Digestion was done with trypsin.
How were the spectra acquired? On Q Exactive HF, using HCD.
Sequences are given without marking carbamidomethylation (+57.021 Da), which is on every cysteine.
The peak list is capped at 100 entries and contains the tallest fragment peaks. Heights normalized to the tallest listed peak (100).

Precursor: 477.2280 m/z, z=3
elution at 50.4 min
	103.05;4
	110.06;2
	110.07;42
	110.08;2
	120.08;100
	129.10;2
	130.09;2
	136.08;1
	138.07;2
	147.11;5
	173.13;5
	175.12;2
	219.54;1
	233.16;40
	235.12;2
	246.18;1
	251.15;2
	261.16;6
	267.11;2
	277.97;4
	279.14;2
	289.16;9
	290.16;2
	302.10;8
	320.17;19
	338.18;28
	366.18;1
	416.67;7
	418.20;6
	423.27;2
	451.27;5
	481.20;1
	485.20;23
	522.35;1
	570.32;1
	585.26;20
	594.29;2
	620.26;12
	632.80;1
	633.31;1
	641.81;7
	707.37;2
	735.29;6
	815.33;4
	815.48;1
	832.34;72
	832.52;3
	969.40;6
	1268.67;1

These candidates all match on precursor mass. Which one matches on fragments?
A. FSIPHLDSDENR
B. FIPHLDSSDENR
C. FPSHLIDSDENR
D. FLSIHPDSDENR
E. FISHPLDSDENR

Answer: D

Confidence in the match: 0.99
Peak labels:
immonium H 110.07
immonium F 120.08
y1 175.12
a2 233.16
int(HP) 235.12
int(IH) 251.15
b2 261.16
y2 289.16
int(SIH-18) 320.17
int(SIH) 338.18
y7^2+ 416.67
y3 418.20
int(LSIH) 451.27
y8^2+ 485.20
y10^2+ 585.26
y5 620.26
y11-18^2+ 632.80
y11^2+ 641.81
y6 735.29
y7 832.34
y8 969.40